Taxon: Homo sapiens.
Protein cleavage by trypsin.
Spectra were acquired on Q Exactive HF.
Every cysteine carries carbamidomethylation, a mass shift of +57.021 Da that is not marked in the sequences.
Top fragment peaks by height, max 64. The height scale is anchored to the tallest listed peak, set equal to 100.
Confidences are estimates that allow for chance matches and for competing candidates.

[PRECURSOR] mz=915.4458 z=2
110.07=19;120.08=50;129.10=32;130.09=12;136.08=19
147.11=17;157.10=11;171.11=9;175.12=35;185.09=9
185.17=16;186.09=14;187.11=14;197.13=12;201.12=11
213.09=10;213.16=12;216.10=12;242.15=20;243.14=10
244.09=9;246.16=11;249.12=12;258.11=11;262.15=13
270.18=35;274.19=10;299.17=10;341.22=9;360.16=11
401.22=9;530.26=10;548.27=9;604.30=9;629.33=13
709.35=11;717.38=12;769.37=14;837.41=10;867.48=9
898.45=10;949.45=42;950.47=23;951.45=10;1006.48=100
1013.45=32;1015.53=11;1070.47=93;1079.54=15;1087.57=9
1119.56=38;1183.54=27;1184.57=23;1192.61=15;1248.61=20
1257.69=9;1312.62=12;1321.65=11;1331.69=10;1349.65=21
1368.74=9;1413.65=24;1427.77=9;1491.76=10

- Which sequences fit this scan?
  {"VGLFTEIGPM[+15.9949]SCFISR": 0.90}

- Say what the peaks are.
  120.08 imm(F)
129.10 a2
157.10 b2
175.12 y1
262.15 y2
270.18 b3
629.33 b6-H2O
769.37 y6
837.41 y14(2+)
949.45 y8-CH4SO
1006.48 y9-CH4SO
1013.45 y8
1070.47 y9
1119.56 y10-CH4SO
1183.54 y10
1248.61 y11-CH4SO
1312.62 y11
1349.65 y12-CH4SO
1413.65 y12

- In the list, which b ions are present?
  b2 and b3.